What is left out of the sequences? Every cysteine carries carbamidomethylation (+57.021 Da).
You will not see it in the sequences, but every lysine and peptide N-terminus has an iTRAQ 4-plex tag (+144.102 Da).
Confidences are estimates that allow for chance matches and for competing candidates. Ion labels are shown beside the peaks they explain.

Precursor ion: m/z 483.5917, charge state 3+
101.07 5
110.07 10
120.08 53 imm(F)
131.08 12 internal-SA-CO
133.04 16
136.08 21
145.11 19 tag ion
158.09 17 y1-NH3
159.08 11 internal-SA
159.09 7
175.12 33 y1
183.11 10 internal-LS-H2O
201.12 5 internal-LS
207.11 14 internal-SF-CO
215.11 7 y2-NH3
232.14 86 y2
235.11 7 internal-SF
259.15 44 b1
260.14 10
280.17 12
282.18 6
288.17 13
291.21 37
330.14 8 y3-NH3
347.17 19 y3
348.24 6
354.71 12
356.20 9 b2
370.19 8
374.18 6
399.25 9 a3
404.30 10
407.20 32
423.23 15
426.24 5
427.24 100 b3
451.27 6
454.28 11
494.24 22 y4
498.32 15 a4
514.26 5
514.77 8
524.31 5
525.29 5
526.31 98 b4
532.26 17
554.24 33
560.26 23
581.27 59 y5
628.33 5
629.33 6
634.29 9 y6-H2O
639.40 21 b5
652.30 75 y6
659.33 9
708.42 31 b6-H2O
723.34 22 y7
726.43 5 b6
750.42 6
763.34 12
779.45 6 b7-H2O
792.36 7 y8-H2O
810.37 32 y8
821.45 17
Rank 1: NPAVLSAASFDGR
How sure: 99%
Other contenders: nothing close
Modified residues: only the fixed ones
Chemical formula: C60[13C]3H101N18[15N]O20
Calculated monoisotopic mass: 1447.7541 Da
Mass error: -0.6 ppm
Intensity explained: 68%
Bonds covered: 12 of 12
Protein: Protein transport protein Sec31A (Sec31a, Q3UPL0)
Residues: 315-327
Species: Mus musculus
Observed mass: 1447.753 Da
Order taken from the database: none

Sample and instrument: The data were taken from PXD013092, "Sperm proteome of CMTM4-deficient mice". The sample was obtained from Mus musculus. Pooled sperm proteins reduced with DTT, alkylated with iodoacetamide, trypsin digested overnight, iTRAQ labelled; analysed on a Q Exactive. Sample details: material: sperm; itraq mix: Cmtm4 knockout and wild type. The digest was prepared with trypsin. Acquisition instrument: Q Exactive.